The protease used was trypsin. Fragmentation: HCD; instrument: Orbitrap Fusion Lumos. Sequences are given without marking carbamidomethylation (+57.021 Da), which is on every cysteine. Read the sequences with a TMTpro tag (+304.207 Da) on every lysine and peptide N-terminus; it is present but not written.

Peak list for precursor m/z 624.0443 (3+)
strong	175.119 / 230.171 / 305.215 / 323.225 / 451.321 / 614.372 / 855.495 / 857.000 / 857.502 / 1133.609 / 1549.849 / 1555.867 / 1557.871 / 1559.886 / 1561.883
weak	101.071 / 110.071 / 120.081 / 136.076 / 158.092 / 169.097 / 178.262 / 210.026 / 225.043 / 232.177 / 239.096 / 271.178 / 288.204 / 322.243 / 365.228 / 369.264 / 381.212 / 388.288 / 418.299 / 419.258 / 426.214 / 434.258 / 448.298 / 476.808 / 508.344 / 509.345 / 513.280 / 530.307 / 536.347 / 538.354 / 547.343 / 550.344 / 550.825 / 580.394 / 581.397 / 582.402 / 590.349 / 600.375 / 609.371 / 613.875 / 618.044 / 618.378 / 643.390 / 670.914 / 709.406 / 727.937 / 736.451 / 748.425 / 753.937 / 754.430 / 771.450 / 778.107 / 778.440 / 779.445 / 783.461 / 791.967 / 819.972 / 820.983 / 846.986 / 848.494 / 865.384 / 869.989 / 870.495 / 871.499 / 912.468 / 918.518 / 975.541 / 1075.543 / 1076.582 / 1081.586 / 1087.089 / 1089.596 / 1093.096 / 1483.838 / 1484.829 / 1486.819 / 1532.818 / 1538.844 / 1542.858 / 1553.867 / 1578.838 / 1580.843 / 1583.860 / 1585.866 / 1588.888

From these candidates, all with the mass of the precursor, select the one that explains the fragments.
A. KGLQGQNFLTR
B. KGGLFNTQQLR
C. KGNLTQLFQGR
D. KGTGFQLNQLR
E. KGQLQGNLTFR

KGTGFQLNQLR, candidate D.

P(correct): 99%
What each peak is: y1 at 175.119, y2 at 288.204, y4 at 530.307, y5 at 643.390, y6 at 771.450, y7 at 918.518, y8 at 975.541, y9 at 1076.582, y10 at 1133.609, b1++ at 369.264, b3++ at 448.298, b4++ at 476.808, b5++ at 550.344, b6++ at 614.372, b7++ at 670.914, b8++ at 727.937, b9++ at 791.967, y1-NH3 at 158.092, y2-NH3 at 271.178, y4-NH3 at 513.280, y6-NH3 at 754.430, precursor-H2O+++ at 618.044, imm(Q) at 101.071, imm(F) at 120.081, whole tag at 305.215